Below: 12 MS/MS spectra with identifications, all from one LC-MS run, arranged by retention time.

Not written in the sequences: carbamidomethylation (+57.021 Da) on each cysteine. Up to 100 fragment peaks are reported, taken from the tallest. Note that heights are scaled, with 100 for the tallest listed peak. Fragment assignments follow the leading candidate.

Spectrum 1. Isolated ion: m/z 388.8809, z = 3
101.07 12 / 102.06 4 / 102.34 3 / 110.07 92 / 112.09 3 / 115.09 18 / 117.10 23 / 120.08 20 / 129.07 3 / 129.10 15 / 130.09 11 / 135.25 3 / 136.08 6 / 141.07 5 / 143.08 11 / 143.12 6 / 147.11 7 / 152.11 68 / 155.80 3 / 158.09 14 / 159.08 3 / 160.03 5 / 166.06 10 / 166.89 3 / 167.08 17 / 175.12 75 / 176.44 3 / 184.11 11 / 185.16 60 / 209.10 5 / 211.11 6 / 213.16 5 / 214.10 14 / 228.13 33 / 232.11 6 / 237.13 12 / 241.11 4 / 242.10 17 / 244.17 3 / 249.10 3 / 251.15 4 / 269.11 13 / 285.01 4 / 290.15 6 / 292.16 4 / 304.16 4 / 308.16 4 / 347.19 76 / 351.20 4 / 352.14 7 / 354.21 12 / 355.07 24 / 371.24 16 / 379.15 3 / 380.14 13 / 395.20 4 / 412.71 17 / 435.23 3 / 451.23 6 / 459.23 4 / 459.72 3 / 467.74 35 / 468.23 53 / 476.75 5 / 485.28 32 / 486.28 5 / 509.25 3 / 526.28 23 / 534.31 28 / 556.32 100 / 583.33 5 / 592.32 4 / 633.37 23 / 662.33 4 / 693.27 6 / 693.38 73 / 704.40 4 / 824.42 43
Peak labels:
175.12 y1 +R
371.24 y2 +K(cr)
485.28 y3 +N
556.32 y4 +A
693.38 y5 +H
347.19 y5^2
824.42 y6 +M
412.71 y6^2
476.75 y7^2 +Q
526.28 y8^2 +V
213.16 b2 +IV
158.09 y1-NH3
354.21 y2-NH3
468.23 y7-NH3^2
185.16 a2
209.10 internal-HA
228.13 internal-VQ
241.11 internal-MH-CO
269.11 internal-MH
101.07 Q immonium
110.07 H immonium
112.09 R-NH3 immonium
Peptide call: IVQMHANK(cr)R [almost certain]
Precursor error: -2.1 ppm

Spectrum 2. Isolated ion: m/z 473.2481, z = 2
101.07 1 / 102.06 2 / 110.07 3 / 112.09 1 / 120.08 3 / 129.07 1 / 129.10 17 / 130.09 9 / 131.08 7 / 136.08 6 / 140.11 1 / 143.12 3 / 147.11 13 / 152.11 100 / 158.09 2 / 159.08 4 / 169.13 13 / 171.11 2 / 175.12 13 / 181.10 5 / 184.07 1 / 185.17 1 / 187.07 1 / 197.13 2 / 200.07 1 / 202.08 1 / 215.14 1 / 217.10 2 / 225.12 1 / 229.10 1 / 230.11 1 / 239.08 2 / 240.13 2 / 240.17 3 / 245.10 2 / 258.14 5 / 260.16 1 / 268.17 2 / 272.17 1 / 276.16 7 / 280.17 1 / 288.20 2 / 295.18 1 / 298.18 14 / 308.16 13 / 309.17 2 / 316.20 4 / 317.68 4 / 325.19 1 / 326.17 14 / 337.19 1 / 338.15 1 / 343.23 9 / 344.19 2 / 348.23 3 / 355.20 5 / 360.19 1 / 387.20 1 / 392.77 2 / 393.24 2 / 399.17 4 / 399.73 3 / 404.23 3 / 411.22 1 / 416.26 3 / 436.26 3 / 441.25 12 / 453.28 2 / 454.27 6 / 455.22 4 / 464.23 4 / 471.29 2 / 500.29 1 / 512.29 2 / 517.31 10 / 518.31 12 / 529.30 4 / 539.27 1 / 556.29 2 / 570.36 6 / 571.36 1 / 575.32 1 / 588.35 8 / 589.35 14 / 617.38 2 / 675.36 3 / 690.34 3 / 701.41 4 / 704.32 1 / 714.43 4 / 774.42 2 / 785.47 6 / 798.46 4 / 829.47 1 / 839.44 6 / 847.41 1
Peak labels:
147.11 y1 +K
343.23 y2 +K(cr)
471.29 y3 +Q
570.36 y4 +V
701.41 y5 +M
798.46 y6 +P
399.73 y6^2
245.10 b2 +M(ox)P
129.10 y1-H2O
130.09 y1-NH3
453.28 y3-H2O
454.27 y3-NH3
181.10 b2-CH4SO
539.27 b5-CH4SO
217.10 a2
441.25 p-CH4SO^2
101.07 Q immonium
Peptide call: M(ox)PMVQK(cr)K [highly likely]
Precursor error: -0.7 ppm

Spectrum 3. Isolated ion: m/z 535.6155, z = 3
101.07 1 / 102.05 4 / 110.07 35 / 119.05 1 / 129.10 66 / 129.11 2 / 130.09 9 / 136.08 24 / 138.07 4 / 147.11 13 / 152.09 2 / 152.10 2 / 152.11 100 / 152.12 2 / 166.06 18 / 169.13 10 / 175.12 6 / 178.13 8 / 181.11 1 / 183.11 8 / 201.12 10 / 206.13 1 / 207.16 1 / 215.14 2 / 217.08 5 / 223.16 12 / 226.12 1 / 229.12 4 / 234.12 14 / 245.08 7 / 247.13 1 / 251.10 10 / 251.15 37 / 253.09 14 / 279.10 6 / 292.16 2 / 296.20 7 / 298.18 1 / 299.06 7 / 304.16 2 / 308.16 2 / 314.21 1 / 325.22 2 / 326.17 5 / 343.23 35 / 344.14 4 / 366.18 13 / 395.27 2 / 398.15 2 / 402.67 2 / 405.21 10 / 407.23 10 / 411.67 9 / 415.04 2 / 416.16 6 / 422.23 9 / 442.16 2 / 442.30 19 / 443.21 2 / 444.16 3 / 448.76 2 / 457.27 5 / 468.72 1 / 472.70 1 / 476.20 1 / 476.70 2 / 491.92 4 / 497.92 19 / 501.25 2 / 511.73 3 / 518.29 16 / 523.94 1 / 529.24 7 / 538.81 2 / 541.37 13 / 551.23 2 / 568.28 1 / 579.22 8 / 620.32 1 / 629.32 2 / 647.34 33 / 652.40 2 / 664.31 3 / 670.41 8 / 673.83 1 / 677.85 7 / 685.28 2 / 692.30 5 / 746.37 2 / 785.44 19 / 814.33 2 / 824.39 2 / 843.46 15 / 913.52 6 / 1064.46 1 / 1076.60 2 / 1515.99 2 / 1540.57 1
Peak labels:
147.11 y1 +K
343.23 y2 +K(cr)
442.30 y3 +V
541.37 y4 +V
670.41 y5 +E
785.44 y6 +D
913.52 y7 +K
457.27 y7^2
1076.60 y8 +Y
538.81 y8^2
620.32 y9^2 +Y
677.85 y10^2 +D
746.37 y11^2 +H
497.92 y11^3
251.15 b2 +LH
366.18 b3 +D
529.24 b4 +Y
692.30 b5 +Y
1064.46 b8 +KDE
129.10 y1-H2O
130.09 y1-NH3
325.22 y2-H2O
652.40 y5-H2O
448.76 y7-NH3^2
223.16 a2
664.31 a5
344.14 internal-DEV
395.27 internal-VVK(cr)
416.16 internal-HDY
442.16 internal-DYY
443.21 internal-DEVV
102.05 E immonium
110.07 H immonium
136.08 Y immonium
Peptide call: LHDYYKDEVVK(cr)K [almost certain]
Precursor error: +0.0 ppm

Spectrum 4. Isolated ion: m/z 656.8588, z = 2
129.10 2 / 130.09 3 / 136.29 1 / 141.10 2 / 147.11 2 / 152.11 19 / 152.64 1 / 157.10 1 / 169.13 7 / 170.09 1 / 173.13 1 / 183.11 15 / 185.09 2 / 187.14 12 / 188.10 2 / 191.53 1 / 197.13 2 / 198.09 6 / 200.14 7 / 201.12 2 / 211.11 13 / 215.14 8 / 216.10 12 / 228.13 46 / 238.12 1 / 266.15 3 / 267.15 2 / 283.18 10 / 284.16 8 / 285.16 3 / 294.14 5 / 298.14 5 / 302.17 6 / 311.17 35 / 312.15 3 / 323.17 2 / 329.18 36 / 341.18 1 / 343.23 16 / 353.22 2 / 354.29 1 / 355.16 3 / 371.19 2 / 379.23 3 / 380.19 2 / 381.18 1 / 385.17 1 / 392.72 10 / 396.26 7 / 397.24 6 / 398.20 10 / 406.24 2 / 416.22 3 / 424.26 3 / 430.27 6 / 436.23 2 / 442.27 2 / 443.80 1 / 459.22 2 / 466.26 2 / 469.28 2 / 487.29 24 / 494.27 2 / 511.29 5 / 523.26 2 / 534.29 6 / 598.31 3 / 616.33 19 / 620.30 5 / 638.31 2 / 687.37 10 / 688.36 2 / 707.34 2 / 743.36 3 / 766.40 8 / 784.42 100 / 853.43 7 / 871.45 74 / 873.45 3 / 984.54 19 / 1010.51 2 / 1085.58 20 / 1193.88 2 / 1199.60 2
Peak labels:
147.11 y1 +K
343.23 y2 +K(cr)
430.27 y3 +S
487.29 y4 +G
616.33 y5 +E
687.37 y6 +A
784.42 y7 +P
392.72 y7^2
871.45 y8 +S
436.23 y8^2
984.54 y9 +L
1085.58 y10 +T
228.13 b2 +LN
329.18 b3 +T
442.27 b4 +L
129.10 y1-H2O
130.09 y1-NH3
469.28 y4-H2O
766.40 y7-H2O
853.43 y8-H2O
534.29 y10-H2O^2
211.11 b2-NH3
311.17 b3-H2O
312.15 b3-NH3
424.26 b4-H2O
511.29 b5-H2O
200.14 a2
157.10 internal-SP-CO
173.13 internal-LS-CO
183.11 internal-LS-H2O
185.09 internal-SP
187.14 internal-TL-CO
188.10 internal-NT-CO
197.13 internal-TL-H2O
198.09 internal-NT-H2O
201.12 internal-LS
215.14 internal-TL
216.10 internal-NT
266.15 internal-SK(cr)-H2O
284.16 internal-SK(cr)
298.14 internal-PAE
302.17 internal-TLS
323.17 internal-GSK(cr)-H2O
341.18 internal-GSK(cr)
355.16 internal-PAEG
385.17 internal-SPAE
416.22 internal-NTLS
638.31 internal-PAEGSK(cr)
Peptide call: LNTLSPAEGSK(cr)K [almost certain]
Precursor error: -0.3 ppm

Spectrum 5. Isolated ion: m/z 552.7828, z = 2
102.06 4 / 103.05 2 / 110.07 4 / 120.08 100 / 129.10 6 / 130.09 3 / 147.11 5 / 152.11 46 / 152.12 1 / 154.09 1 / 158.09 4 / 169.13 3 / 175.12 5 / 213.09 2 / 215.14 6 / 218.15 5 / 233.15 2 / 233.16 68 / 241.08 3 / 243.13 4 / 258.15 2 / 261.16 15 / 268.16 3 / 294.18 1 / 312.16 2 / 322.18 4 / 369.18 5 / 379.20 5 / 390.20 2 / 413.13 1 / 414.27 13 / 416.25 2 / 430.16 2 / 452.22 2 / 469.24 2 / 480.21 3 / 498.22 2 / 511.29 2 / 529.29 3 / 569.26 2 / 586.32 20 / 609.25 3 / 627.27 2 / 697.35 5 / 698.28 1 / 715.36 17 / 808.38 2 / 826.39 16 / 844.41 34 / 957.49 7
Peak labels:
147.11 y1 +K
218.15 y2 +A
414.27 y3 +K(cr)
586.32 y5 +GD
715.36 y6 +E
844.41 y7 +E
957.49 y8 +L
261.16 b2 +FL
390.20 b3 +E
129.10 y1-H2O
130.09 y1-NH3
511.29 y4-H2O
697.35 y6-H2O
826.39 y7-H2O
233.16 a2
215.14 internal-LE-CO
243.13 internal-LE
268.16 internal-K(cr)A
312.16 internal-DK(cr)
369.18 internal-GDK(cr)
498.22 internal-EGDK(cr)
102.06 E immonium
120.08 F immonium
Peptide call: FLEEGDK(cr)AK [almost certain]
Precursor error: +1.0 ppm

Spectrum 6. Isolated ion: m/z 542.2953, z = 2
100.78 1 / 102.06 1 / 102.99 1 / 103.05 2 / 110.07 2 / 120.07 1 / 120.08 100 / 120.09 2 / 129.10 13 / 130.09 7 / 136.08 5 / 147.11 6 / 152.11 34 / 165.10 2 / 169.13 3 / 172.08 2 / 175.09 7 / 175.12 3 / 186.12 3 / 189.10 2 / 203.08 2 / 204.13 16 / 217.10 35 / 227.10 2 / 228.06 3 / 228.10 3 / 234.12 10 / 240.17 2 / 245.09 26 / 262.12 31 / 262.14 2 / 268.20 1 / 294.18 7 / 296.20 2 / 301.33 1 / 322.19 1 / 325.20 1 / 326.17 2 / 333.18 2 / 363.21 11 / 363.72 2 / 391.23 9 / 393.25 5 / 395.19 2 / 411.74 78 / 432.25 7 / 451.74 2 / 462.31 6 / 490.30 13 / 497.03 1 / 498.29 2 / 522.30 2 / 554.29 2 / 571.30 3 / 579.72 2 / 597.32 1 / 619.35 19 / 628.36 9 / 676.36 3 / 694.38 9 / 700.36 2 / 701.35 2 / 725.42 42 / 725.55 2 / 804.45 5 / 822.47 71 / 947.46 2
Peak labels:
147.11 y1 +K
204.13 y2 +G
333.18 y3 +E
432.25 y4 +V
628.36 y5 +K(cr)
725.42 y6 +P
363.21 y6^2
822.47 y7 +P
411.74 y7^2
262.12 b2 +FN
129.10 y1-H2O
130.09 y1-NH3
186.12 y2-H2O
804.45 y7-H2O
245.09 b2-NH3
234.12 a2
268.20 internal-K(cr)V-CO
294.18 internal-PK(cr)
296.20 internal-K(cr)V
391.23 internal-PPK(cr)
393.25 internal-PK(cr)V
490.30 internal-PPK(cr)V
522.30 internal-PK(cr)VE
619.35 internal-PPK(cr)VE
676.36 internal-PPK(cr)VEG
102.06 E immonium
120.08 F immonium
Peptide call: FNPPK(cr)VEGK [almost certain]
Precursor error: +0.0 ppm

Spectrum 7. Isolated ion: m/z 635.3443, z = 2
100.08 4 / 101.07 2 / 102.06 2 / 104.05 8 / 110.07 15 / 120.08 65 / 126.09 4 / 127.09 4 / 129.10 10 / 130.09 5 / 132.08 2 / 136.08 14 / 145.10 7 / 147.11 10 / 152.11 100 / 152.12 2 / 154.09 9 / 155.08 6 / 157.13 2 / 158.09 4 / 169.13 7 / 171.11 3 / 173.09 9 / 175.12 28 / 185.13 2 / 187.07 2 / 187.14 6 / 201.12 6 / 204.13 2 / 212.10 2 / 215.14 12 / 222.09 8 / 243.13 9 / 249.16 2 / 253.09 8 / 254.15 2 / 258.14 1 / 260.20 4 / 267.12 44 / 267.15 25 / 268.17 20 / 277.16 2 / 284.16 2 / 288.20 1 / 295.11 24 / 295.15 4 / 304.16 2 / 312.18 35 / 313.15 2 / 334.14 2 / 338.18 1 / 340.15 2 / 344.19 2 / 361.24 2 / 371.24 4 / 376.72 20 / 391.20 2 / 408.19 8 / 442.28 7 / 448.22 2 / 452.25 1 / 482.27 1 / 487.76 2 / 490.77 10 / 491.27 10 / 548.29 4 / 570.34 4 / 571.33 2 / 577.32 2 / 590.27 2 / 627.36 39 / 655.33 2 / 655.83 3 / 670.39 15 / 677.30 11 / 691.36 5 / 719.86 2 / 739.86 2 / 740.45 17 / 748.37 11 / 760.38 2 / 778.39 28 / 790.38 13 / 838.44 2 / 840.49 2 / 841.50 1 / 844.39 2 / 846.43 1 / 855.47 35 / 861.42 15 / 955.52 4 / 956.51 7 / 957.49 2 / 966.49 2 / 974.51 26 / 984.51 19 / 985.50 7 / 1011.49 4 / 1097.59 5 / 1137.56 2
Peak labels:
175.12 y1 +R
371.24 y2 +K(cr)
442.28 y3 +A
570.34 y4 +Q
627.36 y5 +G
740.45 y6 +L
855.47 y7 +D
984.51 y8 +E
1097.59 y9 +L
173.09 b2 +AT
548.29 b10^2
158.09 y1-NH3
838.44 y7-NH3
966.49 y8-H2O
155.08 b2-H2O
268.17 b3-H2O
145.10 a2
101.07 Q immonium
102.06 E immonium
Peptide call: ATLEDLGQAK(cr)R [almost certain]
Precursor error: +1.2 ppm

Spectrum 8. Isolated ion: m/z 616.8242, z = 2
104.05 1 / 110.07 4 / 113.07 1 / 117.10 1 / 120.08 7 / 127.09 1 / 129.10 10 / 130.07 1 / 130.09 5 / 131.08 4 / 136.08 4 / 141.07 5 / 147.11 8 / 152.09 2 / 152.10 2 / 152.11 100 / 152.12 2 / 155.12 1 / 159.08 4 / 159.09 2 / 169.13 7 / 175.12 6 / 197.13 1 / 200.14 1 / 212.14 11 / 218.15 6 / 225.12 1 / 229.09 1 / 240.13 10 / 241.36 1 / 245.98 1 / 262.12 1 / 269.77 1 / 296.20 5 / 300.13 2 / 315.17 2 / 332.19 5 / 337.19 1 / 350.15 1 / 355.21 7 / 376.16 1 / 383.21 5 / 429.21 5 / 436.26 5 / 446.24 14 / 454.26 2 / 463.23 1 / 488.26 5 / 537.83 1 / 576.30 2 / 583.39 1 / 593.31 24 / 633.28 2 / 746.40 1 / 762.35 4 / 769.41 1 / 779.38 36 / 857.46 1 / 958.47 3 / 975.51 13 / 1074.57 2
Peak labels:
147.11 y1 +K
218.15 y2 +A
332.19 y3 +N
446.24 y4 +N
593.31 y5 +F
779.38 y6 +W
975.51 y7 +K(cr)
488.26 y7^2
1074.57 y8 +V
159.08 b2 +GT
454.26 b4 +VK(cr)
129.10 y1-H2O
130.09 y1-NH3
200.14 y2-H2O
315.17 y3-NH3
429.21 y4-NH3
762.35 y6-NH3
141.07 b2-H2O
240.13 b3-H2O
436.26 b4-H2O
769.41 b6-H2O
131.08 a2
229.09 internal-NN
262.12 internal-FN
296.20 internal-VK(cr)
300.13 internal-NNA
355.21 internal-K(cr)W-CO
376.16 internal-FNN
383.21 internal-K(cr)W
120.08 F immonium
159.09 W immonium
Peptide call: GTVK(cr)WFNNAK [almost certain]
Precursor error: -0.9 ppm

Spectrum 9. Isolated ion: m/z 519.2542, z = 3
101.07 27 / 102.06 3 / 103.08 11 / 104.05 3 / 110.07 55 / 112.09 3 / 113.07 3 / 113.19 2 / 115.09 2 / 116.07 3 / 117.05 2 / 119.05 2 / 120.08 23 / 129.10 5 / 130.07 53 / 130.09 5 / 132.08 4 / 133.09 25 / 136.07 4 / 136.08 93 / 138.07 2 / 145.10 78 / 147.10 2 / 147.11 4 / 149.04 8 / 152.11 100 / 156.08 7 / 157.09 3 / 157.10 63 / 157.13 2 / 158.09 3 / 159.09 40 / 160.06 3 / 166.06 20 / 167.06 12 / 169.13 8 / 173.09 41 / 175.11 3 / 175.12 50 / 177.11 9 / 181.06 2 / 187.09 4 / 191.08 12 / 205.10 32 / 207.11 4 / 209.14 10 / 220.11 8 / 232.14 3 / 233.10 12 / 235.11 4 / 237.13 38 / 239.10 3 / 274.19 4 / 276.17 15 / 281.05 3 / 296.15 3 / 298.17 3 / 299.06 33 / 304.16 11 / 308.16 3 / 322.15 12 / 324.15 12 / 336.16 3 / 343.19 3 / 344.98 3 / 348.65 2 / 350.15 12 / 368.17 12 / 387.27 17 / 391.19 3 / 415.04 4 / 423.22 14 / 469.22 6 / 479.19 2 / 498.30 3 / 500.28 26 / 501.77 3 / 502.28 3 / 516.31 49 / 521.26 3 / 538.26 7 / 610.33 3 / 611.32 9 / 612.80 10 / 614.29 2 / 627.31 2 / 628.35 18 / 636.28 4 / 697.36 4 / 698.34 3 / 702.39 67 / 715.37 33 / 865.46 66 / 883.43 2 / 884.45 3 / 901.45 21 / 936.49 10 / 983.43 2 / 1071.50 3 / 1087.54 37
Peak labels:
175.12 y1 +R
304.16 y2 +E
500.28 y3 +K(cr)
628.35 y4 +Q
715.37 y5 +S
901.45 y6 +W
1087.54 y7 +W
612.80 y8^2 +H
233.10 b2 +TM
469.22 b4 +VH
158.09 y1-NH3
610.33 y4-H2O
611.32 y4-NH3
697.36 y5-H2O
698.34 y5-NH3
205.10 a2
368.17 internal-MVH
423.22 internal-VHW
101.07 Q immonium
102.06 E immonium
104.05 M immonium
110.07 H immonium
112.09 R-NH3 immonium
159.09 W immonium
Peptide call: TMVHWWSQK(cr)ER [almost certain]
Precursor error: +0.4 ppm
Likely co-fragmented peptide: TAYWELVR (2+), giving b2 173.09, y2 274.19, b3 336.16, y3 387.27, y4 516.31, y5 702.39, y6 865.46

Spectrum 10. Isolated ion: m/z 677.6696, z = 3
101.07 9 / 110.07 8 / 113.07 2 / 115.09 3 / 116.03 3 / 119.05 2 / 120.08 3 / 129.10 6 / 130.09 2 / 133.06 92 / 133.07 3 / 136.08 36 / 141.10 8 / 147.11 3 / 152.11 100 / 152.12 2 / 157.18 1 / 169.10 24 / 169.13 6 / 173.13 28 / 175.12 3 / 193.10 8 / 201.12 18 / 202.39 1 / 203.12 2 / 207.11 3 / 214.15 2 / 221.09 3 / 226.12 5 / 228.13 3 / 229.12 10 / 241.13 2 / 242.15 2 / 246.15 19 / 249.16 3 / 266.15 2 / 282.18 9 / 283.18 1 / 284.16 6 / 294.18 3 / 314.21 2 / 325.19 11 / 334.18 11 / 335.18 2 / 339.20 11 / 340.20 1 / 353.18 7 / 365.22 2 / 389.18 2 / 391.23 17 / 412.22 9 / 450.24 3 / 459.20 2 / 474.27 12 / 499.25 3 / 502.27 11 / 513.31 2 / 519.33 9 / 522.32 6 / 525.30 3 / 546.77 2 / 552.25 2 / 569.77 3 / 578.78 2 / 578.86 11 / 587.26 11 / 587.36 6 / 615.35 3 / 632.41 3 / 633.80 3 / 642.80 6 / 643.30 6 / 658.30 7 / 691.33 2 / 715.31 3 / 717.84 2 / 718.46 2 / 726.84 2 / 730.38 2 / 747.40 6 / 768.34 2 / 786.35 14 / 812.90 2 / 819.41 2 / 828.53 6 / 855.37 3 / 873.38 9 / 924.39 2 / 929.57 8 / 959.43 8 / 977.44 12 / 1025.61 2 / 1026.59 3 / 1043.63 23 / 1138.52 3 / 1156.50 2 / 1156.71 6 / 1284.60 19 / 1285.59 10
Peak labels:
133.06 y1 +N
246.15 y2 +L
747.40 y7
459.20 b4
587.26 b5 +Q
658.30 b6 +A
715.31 b7 +G
786.35 b8 +A
873.38 b9 +S
578.78 b11^2 +SK(cr)
1284.60 b12 +Q
642.80 b12^2
691.33 b13^2 +P
726.84 b14^2 +A
116.03 y1-NH3
228.13 y2-H2O
229.12 y2-NH3
730.38 y7-NH3
768.34 b8-H2O
855.37 b9-H2O
1138.52 b11-H2O
569.77 b11-H2O^2
633.80 b12-H2O^2
717.84 b14-H2O^2
207.11 a2
242.15 internal-ALG
282.18 internal-PAL
334.18 internal-LGY
339.20 internal-PALG
412.22 internal-SK(cr)Q
499.25 internal-SSK(cr)Q
502.27 internal-PALGY
615.35 internal-PALGYL
101.07 Q immonium
110.07 H immonium
120.08 F immonium
136.08 Y immonium
643.30 b12^2 13C
Peptide call: SFSHQAGASSK(cr)QPALGYLN [almost certain]
Precursor error: +0.6 ppm

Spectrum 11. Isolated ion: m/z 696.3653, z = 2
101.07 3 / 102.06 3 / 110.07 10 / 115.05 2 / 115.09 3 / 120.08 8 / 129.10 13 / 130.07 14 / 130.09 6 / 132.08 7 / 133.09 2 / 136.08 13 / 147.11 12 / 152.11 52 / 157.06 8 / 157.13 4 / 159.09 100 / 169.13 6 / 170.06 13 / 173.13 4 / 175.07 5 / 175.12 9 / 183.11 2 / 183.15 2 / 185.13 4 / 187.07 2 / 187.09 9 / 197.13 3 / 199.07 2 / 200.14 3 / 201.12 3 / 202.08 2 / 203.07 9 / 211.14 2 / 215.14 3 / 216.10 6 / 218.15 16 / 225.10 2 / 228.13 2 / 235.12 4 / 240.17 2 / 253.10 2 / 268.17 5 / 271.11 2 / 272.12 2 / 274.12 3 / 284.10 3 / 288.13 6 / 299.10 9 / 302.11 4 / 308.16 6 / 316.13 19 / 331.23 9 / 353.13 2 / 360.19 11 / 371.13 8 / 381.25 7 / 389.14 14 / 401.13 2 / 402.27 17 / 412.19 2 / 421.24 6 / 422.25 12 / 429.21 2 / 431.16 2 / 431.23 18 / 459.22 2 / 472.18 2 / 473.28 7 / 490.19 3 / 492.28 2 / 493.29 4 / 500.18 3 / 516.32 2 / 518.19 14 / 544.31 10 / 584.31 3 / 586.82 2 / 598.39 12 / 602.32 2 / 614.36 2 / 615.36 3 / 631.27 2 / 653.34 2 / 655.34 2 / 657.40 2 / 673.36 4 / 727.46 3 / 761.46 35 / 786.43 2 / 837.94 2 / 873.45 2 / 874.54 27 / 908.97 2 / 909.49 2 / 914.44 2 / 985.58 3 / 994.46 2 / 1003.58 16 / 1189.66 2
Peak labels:
147.11 y1 +K
218.15 y2 +A
331.23 y3 +I
402.27 y4 +A
598.39 y5 +K(cr)
761.46 y6 +Y
874.54 y7 +I
1003.58 y8 +E
1189.66 y9 +W
203.07 b2 +SD
389.14 b3 +W
518.19 b4 +E
129.10 y1-H2O
130.09 y1-NH3
200.14 y2-H2O
201.12 y2-NH3
985.58 y8-H2O
493.29 y8-H2O^2
586.82 y9-NH3^2
371.13 b3-H2O
500.18 b4-H2O
175.07 a2
490.19 a4
157.13 internal-AI-CO
185.13 internal-AI
240.17 internal-K(cr)A-CO
268.17 internal-K(cr)A
274.12 internal-DW-CO
288.13 internal-WE-CO
302.11 internal-DW
316.13 internal-WE
360.19 internal-YK(cr)
381.25 internal-K(cr)AI
429.21 internal-WEI
431.16 internal-DWE
431.23 internal-YK(cr)A
473.28 internal-IYK(cr)
544.31 internal-IYK(cr)A
602.32 internal-EIYK(cr)
102.06 E immonium
136.08 Y immonium
159.09 W immonium
Peptide call: SDWEIYK(cr)AIAK [almost certain]
Precursor error: +2.0 ppm

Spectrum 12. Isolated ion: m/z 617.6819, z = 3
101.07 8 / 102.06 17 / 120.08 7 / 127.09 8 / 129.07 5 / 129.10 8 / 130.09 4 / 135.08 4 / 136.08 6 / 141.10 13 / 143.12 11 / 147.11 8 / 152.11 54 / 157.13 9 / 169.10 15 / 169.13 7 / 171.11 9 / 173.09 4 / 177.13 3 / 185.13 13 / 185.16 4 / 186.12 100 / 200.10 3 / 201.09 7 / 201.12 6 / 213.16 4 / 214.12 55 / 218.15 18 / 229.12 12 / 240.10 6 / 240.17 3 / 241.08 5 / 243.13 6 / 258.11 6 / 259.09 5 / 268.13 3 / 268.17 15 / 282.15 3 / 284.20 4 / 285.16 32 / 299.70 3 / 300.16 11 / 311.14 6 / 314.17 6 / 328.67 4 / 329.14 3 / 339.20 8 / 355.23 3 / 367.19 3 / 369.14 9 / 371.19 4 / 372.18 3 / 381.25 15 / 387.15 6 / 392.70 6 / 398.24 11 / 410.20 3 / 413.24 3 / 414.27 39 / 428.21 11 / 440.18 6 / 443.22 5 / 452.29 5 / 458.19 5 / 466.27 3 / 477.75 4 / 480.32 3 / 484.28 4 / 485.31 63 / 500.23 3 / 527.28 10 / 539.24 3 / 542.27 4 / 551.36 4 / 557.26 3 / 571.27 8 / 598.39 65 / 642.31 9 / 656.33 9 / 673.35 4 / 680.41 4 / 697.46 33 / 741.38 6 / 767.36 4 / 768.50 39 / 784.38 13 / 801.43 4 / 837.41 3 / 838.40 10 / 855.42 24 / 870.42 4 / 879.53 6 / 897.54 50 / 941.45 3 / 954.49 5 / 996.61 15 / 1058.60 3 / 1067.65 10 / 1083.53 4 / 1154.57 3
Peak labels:
147.11 y1 +K
218.15 y2 +A
414.27 y3 +K(cr)
485.31 y4 +A
598.39 y5 +L
299.70 y5^2
697.46 y6 +V
768.50 y7 +A
897.54 y8 +E
996.61 y9 +V
1067.65 y10 +A
214.12 b2 +NV
285.16 b3 +A
398.24 b4 +L
527.28 b5 +E
656.33 b6 +E
784.38 b7 +Q
855.42 b8 +A
954.49 b9 +V
1083.53 b10 +E
1154.57 b11 +A
129.10 y1-H2O
130.09 y1-NH3
201.12 y2-NH3
879.53 y8-H2O
268.13 b3-NH3
767.36 b7-NH3
837.41 b8-H2O
838.40 b8-NH3
186.12 a2
143.12 internal-VA-CO
157.13 internal-AL-CO
171.11 internal-VA
173.09 internal-EA-CO
185.13 internal-AL
185.16 internal-VL-CO
200.10 internal-QA
201.09 internal-EA
213.16 internal-VL
229.12 internal-VE
240.10 internal-EQ-H2O
240.17 internal-AK(cr)-CO
241.08 internal-EE-H2O
243.13 internal-LE
258.11 internal-EQ
259.09 internal-EE
268.17 internal-AK(cr)
282.15 internal-AVE-H2O
284.20 internal-VAL
300.16 internal-AVE
314.17 internal-ALE
339.20 internal-AK(cr)A
355.23 internal-AVLA
369.14 internal-EEQ-H2O
371.19 internal-AVEA
372.18 internal-LEE
381.25 internal-LAK(cr)
387.15 internal-EEQ
428.21 internal-EQAV
443.22 internal-ALEE
452.29 internal-LAK(cr)A
458.19 internal-EEQA
480.32 internal-VLAK(cr)
500.23 internal-LEEQ
101.07 Q immonium
102.06 E immonium
Peptide call: NVALEEQAVEAVLAK(cr)AK [almost certain]
Precursor error: +4.8 ppm

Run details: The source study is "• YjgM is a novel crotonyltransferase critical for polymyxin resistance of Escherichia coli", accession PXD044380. The origin of the sample is Escherichia coli. Protease for the digest: trypsin. Tandem mass spectra were obtained on Q Exactive by means of HCD fragmentation.